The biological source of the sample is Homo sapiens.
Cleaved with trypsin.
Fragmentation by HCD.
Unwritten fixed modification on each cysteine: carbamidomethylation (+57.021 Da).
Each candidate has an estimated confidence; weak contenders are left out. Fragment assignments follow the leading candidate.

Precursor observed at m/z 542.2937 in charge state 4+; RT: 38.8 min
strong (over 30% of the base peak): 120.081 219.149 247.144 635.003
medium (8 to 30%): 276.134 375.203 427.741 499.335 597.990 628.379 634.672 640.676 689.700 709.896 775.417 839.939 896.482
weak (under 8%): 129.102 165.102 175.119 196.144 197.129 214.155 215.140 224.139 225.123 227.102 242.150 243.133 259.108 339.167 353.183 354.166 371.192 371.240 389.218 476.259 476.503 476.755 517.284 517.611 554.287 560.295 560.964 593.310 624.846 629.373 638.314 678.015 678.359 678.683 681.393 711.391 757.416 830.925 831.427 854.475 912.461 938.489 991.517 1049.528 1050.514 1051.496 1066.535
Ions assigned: y(1) (175.119), y(3) (371.240), y(4) (499.335), y(5) (628.379), y(6) (757.416), y(7) (854.475), y(7)^2 (427.741), y(10)^2 (624.846), y(11)^2 (681.393), y(12)^2 (709.896), y(13)^2 (775.417), y(13)^3 (517.284), y(14)^2 (839.939), y(14)^3 (560.295), y(15)^2 (896.482), y(15)^3 (597.990), y(16)^3 (640.676), y(17)^3 (689.700), b(2) (247.144), b(3) (375.203), y(14)-NH3^2 (831.427), a(2) (219.149), internal-PV (197.129), internal-QL-CO (214.155), internal-LT (215.140), internal-LE-H2O (225.123), internal-PE (227.102), internal-QL (242.150), internal-LE (243.133), internal-FQ (276.134), internal-QLE-H2O (353.183), internal-QLE (371.192), internal-FQL (389.218), immonium F (120.081)
Peptide: VFQLEMGLTRHPEEKPVR
Confidence: secure, 99%
Modifications: none; Formula: C96H156N28O27S; Precursor mass error: +1.9 ppm; Precursor neutral mass: 2165.146 Da; Residues the ladder does not order: T9-H11, P16-V17